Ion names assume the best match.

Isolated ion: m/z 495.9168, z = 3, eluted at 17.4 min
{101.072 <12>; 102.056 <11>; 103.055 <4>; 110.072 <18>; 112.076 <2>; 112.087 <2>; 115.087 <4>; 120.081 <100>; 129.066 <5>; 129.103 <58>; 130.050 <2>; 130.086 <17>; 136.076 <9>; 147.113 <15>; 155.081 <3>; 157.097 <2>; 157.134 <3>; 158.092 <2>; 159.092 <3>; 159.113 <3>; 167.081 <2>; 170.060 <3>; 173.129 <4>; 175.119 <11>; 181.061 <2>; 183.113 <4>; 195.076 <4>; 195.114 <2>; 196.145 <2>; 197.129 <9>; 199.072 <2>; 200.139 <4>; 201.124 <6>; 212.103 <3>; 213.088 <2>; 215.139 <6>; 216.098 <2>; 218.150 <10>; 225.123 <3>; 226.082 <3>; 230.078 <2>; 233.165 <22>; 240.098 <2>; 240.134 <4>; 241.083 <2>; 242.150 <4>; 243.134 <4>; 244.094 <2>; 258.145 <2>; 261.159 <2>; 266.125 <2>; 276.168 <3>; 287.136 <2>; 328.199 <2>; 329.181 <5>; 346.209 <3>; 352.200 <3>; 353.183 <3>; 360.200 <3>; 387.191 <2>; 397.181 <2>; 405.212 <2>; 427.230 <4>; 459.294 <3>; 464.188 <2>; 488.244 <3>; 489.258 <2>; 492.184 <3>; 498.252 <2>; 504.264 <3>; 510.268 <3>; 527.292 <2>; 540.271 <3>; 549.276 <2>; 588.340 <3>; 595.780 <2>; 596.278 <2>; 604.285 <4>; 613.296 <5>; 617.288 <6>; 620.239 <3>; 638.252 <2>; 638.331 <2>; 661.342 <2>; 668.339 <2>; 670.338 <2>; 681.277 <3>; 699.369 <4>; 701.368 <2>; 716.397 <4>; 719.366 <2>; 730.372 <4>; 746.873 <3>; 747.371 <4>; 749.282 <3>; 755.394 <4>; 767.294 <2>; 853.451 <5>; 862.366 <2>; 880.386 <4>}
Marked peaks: y1 +K (147.113), y2 +A (218.150), y3 +Q (346.209), y4 +L (459.294), y5 +Q[Deamidated] (588.340), y6 +Q (716.397), y7 +H (853.451), y7²⁺ (427.230), y10²⁺ +ENE (613.296), b2 +FL (261.159), y1-H2O (129.103), y1-NH3 (130.086), y2-H2O (200.139), y2-NH3 (201.124), y3-H2O (328.199), y3-NH3 (329.181), y6-NH3 (699.369), y10-H2O²⁺ (604.285), b7-H2O (880.386), a2 (233.165), int. LE-CO (215.139), int. EN-CO (216.098), int. LE-H2O (225.123), int. EN-H2O (226.082), int. LQ (242.150), int. LE (243.134), int. EN (244.094), int. HQ (266.125), imm(Q) (101.072), imm(E) (102.056), imm(H) (110.072), imm(F) (120.081)
Possible sequences:
1. FLENEHQQ[Deamidated]LQAK | 0.90
2. FLENEHQ[Deamidated]QLQAK | 0.05
PTMs: deamidation on Q8 | Formula: C65H100N18O22 | Calculated mass: 1484.7260 Da | Bonds covered: 8 of 11 | From protein: TRAF3-interacting JNK-activating modulator (TRAF3IP3, Q9Y228) | Protein's organism: Homo sapiens

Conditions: The sample material stems from Homo sapiens. Sample details: material: peripheral blood mononuclear cells; treatment: untreated control; extract: nuclear proteins; method: Q Exactive LC-MS/MS. Cleavage enzyme: trypsin. Which fragmentation method? HCD.